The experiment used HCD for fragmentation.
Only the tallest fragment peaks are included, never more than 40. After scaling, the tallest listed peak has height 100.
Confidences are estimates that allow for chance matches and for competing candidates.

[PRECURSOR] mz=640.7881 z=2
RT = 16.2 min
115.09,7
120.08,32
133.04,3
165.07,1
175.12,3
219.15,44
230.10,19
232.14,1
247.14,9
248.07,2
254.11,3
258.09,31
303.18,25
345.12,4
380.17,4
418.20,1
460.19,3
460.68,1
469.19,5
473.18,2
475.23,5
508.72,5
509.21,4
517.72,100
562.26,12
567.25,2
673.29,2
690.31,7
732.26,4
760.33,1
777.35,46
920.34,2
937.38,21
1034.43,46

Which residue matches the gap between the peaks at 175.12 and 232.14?
That is a gap of 57.02, so it matches glycine (G) (residue mass 57.02).

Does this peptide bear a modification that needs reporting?
Yes, the peptide is modified: carbamidomethylation on C4.

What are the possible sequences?
1. FVPC[+57.0215]SQSGDAGR: near certain

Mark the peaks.
175.12 (y1), 232.14 (y2), 303.18 (y3), 418.20 (y4), 475.23 (y5), 562.26 (y6), 690.31 (y7), 777.35 (y8), 937.38 (y9), 469.19 (y9²⁺), 1034.43 (y10), 517.72 (y10²⁺), 567.25 (y11²⁺), 247.14 (b2), 673.29 (y7-NH3), 760.33 (y8-NH3), 380.17 (y8-H2O²⁺), 920.34 (y9-NH3), 460.19 (y9-H2O²⁺), 460.68 (y9-NH3²⁺), 508.72 (y10-H2O²⁺), 509.21 (y10-NH3²⁺), 219.15 (a2), 230.10 (int. PC[+57.0215]-CO), 248.07 (int. C[+57.0215]S), 258.09 (int. PC[+57.0215]), 345.12 (int. PC[+57.0215]S), 473.18 (int. PC[+57.0215]SQ), 120.08 (imm(F)), 133.04 (imm(C(cam)))

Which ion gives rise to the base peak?
The ion at m/z 517.72 is y10²⁺, corresponding to the last 10 residues (PCSQSGDAGR), charge 2+.